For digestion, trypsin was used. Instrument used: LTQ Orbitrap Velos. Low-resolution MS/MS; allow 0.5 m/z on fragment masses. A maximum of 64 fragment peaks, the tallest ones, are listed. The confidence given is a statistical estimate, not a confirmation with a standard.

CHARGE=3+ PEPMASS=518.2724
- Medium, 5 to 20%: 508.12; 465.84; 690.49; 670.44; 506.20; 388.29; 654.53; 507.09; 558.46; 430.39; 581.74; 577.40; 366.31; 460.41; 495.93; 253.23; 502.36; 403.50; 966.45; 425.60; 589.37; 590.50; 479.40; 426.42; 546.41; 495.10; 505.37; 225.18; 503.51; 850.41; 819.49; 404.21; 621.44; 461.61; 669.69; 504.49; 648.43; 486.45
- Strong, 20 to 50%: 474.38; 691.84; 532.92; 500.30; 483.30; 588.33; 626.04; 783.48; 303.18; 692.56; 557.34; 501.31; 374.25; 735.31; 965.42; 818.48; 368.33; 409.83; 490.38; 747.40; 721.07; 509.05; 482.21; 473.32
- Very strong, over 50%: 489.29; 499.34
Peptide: GIGYATALAFVDAGAR [99%]
Mods: none
Error: -5.9 ppm
Explained intensity: 49%
Neutral mass: 1551.795 Da
Order taken from the database: G1-I2, G3-A5, G14-R16
Peak assignments: 489.29 y5; 474.38 b10-H2O^2; 691.84 y14^2; 532.92 b11^2; 483.30 b10^2; 588.33 y6; 626.04 b13^2; 303.18 y3; 374.25 y4; 735.31 y7; 965.42 b10; 818.48 b9; 368.33 y7^2; 409.83 b9^2; 490.38 y5 isotope; 747.40 b8; 654.53 b14^2 or y13-H2O^2; 460.41 y9^2; 495.93 y10^2; 966.45 b10 isotope; 589.37 y6 isotope; 546.41 y11^2; 819.49 b9 isotope